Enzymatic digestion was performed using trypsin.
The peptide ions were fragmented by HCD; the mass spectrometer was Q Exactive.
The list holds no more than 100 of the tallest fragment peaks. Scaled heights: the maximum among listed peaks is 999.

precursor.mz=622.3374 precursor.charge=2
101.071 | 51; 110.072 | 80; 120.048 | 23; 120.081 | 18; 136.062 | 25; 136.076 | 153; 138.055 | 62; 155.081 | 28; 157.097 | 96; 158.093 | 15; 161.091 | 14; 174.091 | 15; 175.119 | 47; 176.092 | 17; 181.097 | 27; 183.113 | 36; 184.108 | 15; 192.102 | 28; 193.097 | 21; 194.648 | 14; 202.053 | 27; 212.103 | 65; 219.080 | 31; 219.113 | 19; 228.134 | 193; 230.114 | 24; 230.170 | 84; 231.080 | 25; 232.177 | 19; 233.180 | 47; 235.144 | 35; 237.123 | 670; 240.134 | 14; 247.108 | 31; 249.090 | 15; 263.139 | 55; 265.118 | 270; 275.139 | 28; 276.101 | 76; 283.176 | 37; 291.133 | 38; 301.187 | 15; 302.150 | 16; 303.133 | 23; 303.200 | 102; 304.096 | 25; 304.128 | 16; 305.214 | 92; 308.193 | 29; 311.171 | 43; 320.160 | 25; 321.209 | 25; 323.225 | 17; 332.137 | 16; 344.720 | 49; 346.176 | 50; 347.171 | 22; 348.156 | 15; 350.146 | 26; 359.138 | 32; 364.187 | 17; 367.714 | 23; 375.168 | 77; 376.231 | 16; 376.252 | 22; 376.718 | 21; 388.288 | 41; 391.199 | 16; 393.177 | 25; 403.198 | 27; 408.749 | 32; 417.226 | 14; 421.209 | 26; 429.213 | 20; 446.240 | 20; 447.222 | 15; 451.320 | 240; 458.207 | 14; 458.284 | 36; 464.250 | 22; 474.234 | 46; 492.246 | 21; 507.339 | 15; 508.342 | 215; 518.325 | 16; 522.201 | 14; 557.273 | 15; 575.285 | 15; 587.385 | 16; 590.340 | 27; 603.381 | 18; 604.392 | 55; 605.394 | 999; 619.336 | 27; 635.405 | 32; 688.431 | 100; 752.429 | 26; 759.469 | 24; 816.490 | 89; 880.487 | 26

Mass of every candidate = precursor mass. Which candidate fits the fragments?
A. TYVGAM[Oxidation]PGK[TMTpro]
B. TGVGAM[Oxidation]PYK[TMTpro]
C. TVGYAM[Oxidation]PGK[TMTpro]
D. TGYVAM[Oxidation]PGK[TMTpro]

Select A (TYVGAM[Oxidation]PGK[TMTpro]).

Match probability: 99%
Ions assigned: 605.394 y3, 237.123 a2, 265.118 b2, 451.320 y1, 508.342 y2, 228.134 internal VGA, 136.076 imm(Y), 688.431 y4-CH4SO, 157.097 internal VG, 305.214 intact tag, 816.490 y6-CH4SO, 375.168 internal VGAM[Oxidation], 276.101 internal GAM[Oxidation], 263.139 internal YV, 346.176 b3-H2O, 344.720 y4-CH4SO++, 474.234 b5-H2O, 235.144 internal YV-CO, 219.080 internal AM[Oxidation], 247.108 b2-H2O, 155.081 internal PG, 403.198 b4-H2O, 590.340 parent-CH4SO++, 421.209 b4, 752.429 y4, 880.487 y6, 320.160 internal YVG, 759.469 y5-CH4SO, 464.250 a5, 492.246 b5, 376.718 y4++, 364.187 b3, 587.385 y3-H2O, 391.199 internal YVGA, 575.285 b6-CH4SO